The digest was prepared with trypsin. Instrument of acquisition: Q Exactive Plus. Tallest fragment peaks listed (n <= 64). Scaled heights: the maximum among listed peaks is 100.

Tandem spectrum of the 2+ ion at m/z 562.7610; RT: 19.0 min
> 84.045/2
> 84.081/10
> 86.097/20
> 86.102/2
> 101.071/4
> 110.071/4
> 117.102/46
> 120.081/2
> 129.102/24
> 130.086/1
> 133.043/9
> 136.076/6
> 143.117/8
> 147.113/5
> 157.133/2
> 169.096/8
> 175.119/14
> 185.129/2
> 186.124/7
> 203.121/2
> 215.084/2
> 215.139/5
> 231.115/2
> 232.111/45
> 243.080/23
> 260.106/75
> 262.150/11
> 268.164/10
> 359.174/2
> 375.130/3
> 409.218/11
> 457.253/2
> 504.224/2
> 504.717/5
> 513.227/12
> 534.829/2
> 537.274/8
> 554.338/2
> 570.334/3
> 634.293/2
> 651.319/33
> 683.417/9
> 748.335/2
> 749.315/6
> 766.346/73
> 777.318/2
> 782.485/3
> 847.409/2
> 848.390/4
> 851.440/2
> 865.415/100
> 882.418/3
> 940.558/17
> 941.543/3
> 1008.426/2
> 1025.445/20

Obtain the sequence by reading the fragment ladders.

The precursor m/z of 562.7610 at charge 2+ translates to a neutral mass of 1123.507 Da.

Start at 19.018 (water plus a proton) and follow the y series from the C-terminus:
y1 175.119: +156.101 = R
y2 262.150: +87.031 = S
y3 409.218: +147.068 = F
y4 537.274: +128.056 = Q
y5 651.319: +114.045 = N
y6 766.346: +115.027 = D
y7 865.415: +99.069 = V
y8 1025.445: +160.030 = C(+57.02)
MH+ minus the last y ion: 99.07 = V

b ions in order from the N-terminus, measured from a proton (1.007):
b2 260.106: +259.099 = a gap consistent with C(+57.02) + V, or M + Q
b3 359.174: +99.068 = V

With a calculated mass of 1123.508 Da, VC[Carbamidomethyl]VDNQFSR is the matched peptide.

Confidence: high
Ion assignments: 84.045 is imm Q-NH3, 101.071 is imm Q, 120.081 is imm F, 133.043 is imm C(cam), 175.119 is y1, 232.111 is a2, 260.106 is b2, 262.150 is y2, 359.174 is b3, 375.130 is C[Carbamidomethyl]VD internal, 409.218 is y3, 504.224 is y8-H2O(2+), 504.717 is y8-NH3(2+), 513.227 is y8(2+), 537.274 is y4, 634.293 is y5-NH3, 651.319 is y5, 748.335 is y6-H2O, 749.315 is y6-NH3, 766.346 is y6, 847.409 is y7-H2O, 848.390 is y7-NH3, 865.415 is y7, 1008.426 is y8-NH3, 1025.445 is y8